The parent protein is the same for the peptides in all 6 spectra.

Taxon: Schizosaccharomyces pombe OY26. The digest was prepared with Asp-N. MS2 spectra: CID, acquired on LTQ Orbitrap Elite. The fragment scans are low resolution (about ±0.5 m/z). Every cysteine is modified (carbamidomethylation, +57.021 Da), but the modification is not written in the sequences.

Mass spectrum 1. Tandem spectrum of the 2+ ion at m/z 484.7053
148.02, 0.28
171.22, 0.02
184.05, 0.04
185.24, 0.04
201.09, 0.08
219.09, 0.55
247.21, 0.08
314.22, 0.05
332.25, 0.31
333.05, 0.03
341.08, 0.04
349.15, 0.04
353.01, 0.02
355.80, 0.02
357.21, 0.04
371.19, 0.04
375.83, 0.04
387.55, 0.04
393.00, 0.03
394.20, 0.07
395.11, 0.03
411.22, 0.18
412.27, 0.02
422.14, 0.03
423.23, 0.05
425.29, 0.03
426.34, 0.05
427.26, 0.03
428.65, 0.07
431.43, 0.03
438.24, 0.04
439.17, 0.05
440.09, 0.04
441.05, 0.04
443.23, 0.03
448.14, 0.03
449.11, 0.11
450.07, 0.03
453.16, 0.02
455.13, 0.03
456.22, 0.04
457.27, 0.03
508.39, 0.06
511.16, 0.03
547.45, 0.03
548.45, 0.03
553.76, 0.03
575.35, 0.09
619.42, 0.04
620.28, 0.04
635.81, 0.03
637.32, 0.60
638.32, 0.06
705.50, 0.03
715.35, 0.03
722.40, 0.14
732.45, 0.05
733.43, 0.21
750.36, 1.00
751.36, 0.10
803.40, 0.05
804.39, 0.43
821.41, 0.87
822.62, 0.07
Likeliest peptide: DMFNEIAE
Certainty: 0.99
Not ruled out: none close
Interpreted peaks: 750.36 -> b(6), 821.41 -> b(7), 637.32 -> b(5), 219.09 -> a(2) or y(2), 804.39 -> b(7)-NH3, 332.25 -> y(3), 148.02 -> y(1), 733.43 -> b(6)-NH3, 722.40 -> y(6), 751.36 -> b(6) 13C, 575.35 -> y(5), 247.21 -> b(2), 394.20 -> b(3), 508.39 -> b(4), 638.32 -> b(5) 13C, 732.45 -> b(6)-H2O, 314.22 -> y(3)-H2O, 803.40 -> b(7)-H2O, 620.28 -> b(5)-NH3, 443.23 -> y(4)-H2O, 395.11 -> b(3) 13C

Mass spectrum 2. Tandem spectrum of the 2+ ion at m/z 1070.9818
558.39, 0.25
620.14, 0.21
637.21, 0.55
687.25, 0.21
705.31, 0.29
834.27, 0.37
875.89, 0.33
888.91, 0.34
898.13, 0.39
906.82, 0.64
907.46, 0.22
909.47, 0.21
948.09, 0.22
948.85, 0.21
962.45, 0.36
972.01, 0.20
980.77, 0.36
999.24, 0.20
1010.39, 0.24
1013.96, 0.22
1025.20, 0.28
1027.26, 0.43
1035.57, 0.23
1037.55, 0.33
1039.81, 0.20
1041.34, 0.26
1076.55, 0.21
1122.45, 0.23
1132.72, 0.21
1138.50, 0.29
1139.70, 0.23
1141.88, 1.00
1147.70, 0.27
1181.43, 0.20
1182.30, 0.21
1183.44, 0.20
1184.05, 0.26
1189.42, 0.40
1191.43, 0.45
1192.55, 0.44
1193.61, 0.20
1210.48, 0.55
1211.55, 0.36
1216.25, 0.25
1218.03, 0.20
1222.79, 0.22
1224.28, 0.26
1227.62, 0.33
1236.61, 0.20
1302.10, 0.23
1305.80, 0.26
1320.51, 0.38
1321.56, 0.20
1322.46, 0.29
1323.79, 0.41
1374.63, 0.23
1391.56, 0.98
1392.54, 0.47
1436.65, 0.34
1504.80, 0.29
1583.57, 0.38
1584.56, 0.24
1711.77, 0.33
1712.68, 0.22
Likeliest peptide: DMFNEIAEDKENFKTFY
Certainty: 0.99
Not ruled out: none close
Interpreted peaks: 1391.56 -> y(11), 906.82 -> b(15)++, 637.21 -> b(5), 1392.54 -> y(11) 13C, 1191.43 -> y(9), 1320.51 -> y(10), 1583.57 -> b(13), 1436.65 -> b(12), 1711.77 -> b(14), 1322.46 -> b(11), 705.31 -> y(5), 1584.56 -> b(13) 13C, 1374.63 -> y(11)-NH3, 948.09 -> y(15)++, 1712.68 -> b(14) 13C, 1076.55 -> y(8), 620.14 -> b(5)-NH3, 687.25 -> y(5)-H2O or y(11)-H2O++, 1321.56 -> y(10) 13C

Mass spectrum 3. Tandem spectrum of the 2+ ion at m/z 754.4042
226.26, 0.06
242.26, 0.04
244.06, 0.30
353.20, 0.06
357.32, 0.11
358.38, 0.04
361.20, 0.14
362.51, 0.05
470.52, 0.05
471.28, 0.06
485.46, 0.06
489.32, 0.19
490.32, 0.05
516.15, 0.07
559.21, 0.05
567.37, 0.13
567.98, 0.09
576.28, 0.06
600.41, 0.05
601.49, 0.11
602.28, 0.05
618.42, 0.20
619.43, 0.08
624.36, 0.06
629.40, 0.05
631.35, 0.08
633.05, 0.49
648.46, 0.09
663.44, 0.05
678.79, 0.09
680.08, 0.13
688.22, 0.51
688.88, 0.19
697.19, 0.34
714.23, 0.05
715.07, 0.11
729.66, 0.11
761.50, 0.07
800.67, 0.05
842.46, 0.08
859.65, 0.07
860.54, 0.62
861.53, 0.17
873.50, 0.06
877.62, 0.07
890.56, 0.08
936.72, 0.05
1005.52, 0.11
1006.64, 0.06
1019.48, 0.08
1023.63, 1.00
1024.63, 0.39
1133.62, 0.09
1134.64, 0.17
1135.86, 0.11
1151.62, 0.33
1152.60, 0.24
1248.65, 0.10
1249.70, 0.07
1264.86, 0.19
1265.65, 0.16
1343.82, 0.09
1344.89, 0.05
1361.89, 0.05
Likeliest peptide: DQLQYLEEKTIK
Certainty: 0.99
Not ruled out: none close
Interpreted peaks: 1023.63 -> y(8), 860.54 -> y(7), 633.05 -> y(10)++, 1024.63 -> y(8) 13C, 697.19 -> y(11)++, 1151.62 -> y(9), 244.06 -> b(2), 1152.60 -> y(9) 13C, 618.42 -> y(5), 1264.86 -> y(10), 489.32 -> y(4), 861.53 -> y(7) 13C, 1134.64 -> y(9)-NH3, 361.20 -> y(3), 567.37 -> y(9)-H2O++, 357.32 -> b(3), 1005.52 -> y(8)-H2O, 601.49 -> y(5)-NH3, 1248.65 -> b(10), 1343.82 -> b(11)-H2O, 648.46 -> b(5), 1133.62 -> y(9)-H2O, 842.46 -> y(7)-H2O, 631.35 -> b(5)-NH3, 890.56 -> b(7), 1019.48 -> b(8), 619.43 -> y(5) 13C, 1249.70 -> b(10) 13C, 761.50 -> b(6), 873.50 -> b(7)-NH3, 485.46 -> b(4), 576.28 -> y(9)++, 226.26 -> b(2)-H2O, 471.28 -> y(4)-H2O, 490.32 -> y(4) 13C, 1344.89 -> b(11)-H2O 13C, 600.41 -> y(5)-H2O, 1361.89 -> b(11), 242.26 -> y(2)-H2O

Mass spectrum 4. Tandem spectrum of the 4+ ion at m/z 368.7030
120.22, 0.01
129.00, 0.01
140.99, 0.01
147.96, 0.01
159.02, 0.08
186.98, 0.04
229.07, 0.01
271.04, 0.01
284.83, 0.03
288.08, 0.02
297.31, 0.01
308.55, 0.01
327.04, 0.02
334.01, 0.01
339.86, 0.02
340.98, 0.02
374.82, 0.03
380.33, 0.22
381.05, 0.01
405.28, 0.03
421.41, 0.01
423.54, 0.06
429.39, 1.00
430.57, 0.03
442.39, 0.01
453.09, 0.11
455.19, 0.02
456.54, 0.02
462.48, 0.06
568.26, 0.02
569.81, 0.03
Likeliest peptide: DAFSKNLKLGIHE
Certainty: 0.99
Not ruled out: none close
Interpreted peaks: 429.39 -> y(11)+++, 380.33 -> y(10)+++ or b(7)-NH3++, 453.09 -> y(12)+++ or b(8)++, 159.02 -> a(2), 462.48 -> y(8)++, 186.98 -> b(2), 569.81 -> y(10)++, 405.28 -> y(7)++, 568.26 -> y(5), 455.19 -> y(4)

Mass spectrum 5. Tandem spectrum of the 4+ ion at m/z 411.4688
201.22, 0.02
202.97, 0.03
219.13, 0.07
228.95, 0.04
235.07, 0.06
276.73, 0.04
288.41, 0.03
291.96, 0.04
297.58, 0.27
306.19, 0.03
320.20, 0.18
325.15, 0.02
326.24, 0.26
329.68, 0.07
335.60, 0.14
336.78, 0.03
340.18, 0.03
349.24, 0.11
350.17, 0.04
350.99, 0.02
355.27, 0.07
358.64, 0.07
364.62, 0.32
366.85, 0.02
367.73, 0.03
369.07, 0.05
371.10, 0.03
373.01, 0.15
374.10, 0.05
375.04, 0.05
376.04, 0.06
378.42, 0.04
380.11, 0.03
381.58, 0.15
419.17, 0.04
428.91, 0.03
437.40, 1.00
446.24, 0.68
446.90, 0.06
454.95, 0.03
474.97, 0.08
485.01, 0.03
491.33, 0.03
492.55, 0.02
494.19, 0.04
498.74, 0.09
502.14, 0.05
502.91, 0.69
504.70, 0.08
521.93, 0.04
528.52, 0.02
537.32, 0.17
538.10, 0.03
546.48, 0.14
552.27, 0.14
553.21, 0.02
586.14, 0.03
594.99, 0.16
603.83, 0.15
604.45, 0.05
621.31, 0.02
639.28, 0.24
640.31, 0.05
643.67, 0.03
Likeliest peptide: DKIRYQSLSDPHAL
Certainty: 0.99
Not ruled out: none close
Interpreted peaks: 437.40 -> y(4), 502.91 -> b(8)++, 446.24 -> b(7)++, 364.62 -> b(9)+++, 639.28 -> y(6), 320.20 -> y(6)++, 537.32 -> b(9)-H2O++, 594.99 -> b(10)-H2O++, 603.83 -> b(10)++, 552.27 -> y(5), 546.48 -> b(9)++, 335.60 -> b(8)+++, 640.31 -> y(6) 13C, 553.21 -> y(5) 13C

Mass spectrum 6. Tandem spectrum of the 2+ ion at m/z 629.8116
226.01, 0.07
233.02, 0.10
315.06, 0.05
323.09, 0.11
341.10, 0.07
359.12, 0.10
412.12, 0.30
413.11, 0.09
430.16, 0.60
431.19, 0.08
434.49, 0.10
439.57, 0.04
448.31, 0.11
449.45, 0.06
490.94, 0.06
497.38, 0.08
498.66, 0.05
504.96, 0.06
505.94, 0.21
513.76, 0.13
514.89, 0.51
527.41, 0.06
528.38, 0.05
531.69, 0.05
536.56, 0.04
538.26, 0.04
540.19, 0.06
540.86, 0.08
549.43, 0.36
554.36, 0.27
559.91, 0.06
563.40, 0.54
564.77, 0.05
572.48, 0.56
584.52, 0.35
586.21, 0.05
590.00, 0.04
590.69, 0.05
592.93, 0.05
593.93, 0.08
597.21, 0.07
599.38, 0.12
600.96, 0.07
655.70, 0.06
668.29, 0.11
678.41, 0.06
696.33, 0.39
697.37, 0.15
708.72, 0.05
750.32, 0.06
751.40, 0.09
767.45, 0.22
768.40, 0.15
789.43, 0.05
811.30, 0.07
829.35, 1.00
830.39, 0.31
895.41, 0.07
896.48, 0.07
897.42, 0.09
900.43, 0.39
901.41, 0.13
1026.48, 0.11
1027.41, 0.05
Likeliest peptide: DDKAPKIEEVD
Certainty: 0.99
Not ruled out: none close
Interpreted peaks: 829.35 -> y(7), 430.16 -> b(4), 572.48 -> y(10)++, 563.40 -> b(10)++ or y(10)-H2O++, 514.89 -> y(9)++, 900.43 -> y(8), 830.39 -> y(7) 13C, 412.12 -> b(4)-H2O, 505.94 -> y(9)-H2O++, 768.40 -> b(7), 901.41 -> y(8) 13C, 513.76 -> b(9)++, 1026.48 -> b(9), 233.02 -> y(2), 359.12 -> b(3), 897.42 -> b(8), 751.40 -> b(7)-NH3, 431.19 -> b(4) 13C, 341.10 -> b(3)-H2O, 811.30 -> y(7)-H2O, 750.32 -> b(7)-H2O, 586.21 -> y(5)-H2O, 1027.41 -> b(9) 13C

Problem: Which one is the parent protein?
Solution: Heat shock protein 90 homolog (swo1, P41887).

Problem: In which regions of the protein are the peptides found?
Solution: DKIRYQSLSDPHAL (44-57), DQLQYLEEKTIK (181-192), DDKAPKIEEVD (232-242), DMFNEIAE (397-404), DMFNEIAEDKENFKTFY (397-413), DAFSKNLKLGIHE (414-426).

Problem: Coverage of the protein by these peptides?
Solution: Coverage by residue: 67 of 704 (10%).